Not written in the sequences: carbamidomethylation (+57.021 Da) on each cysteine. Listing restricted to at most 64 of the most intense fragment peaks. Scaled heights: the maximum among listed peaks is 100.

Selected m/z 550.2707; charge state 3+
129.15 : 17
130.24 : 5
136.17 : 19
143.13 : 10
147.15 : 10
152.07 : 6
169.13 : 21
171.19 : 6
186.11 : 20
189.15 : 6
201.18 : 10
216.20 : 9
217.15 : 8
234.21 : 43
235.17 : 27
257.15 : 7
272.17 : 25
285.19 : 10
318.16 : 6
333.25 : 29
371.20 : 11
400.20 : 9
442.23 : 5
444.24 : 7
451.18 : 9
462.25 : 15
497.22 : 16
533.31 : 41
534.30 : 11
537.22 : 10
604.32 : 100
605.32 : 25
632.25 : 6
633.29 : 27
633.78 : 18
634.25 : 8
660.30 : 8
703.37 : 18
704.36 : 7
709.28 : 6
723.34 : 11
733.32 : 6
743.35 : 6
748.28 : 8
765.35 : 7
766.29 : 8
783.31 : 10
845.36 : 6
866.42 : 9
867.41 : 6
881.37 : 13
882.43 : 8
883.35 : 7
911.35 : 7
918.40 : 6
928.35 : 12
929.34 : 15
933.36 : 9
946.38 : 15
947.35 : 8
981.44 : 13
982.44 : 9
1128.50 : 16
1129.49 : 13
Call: GQTPHFDYVAAEVSK
Posterior probability: 99%
Alternative assignments: none found
Mods: none | Molecular formula: C74H109N19O24 | Monoisotopic mass: 1647.7893 Da | Precursor mass error: +0.6 ppm | Intensity explained: 65% | Cleavages seen: 12 of 14 | Source protein: 6,7-dimethyl-8-ribityllumazine synthase (ribH, Q115U3) | Location: 89-103 | Neutral mass: 1647.790 Da | Order not fixed by the main ion series: G1-Q2, T3-P4
Peak identities:
147.15	y1
234.21	y2
333.25	y3
462.25	y4
533.31	y5
604.32	y6
703.37	y7
866.42	y8
981.44	y9
1128.50	y10
633.29	y11^2
186.11	b2
783.31	b7
946.38	b8
129.15	y1-H2O
216.20	y2-H2O
444.24	y4-H2O
723.34	y13-H2O^2
169.13	b2-NH3
765.35	b7-H2O
766.29	b7-NH3
928.35	b8-H2O
929.34	b8-NH3
136.17	immonium Y
534.30	y5+i
605.32	y6+i
704.36	y7+i
867.41	y8+i
947.35	b8+i
982.44	y9+i
1129.49	y10+i

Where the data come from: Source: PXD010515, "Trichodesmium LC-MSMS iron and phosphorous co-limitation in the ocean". The sample analysed here came from Trichodesmium erythraeum IMS101. Sample conditions: strain: IMS101. Digest: trypsin. The instrument in this experiment was Orbitrap Fusion. The fragment scans are low resolution (about ±0.5 m/z).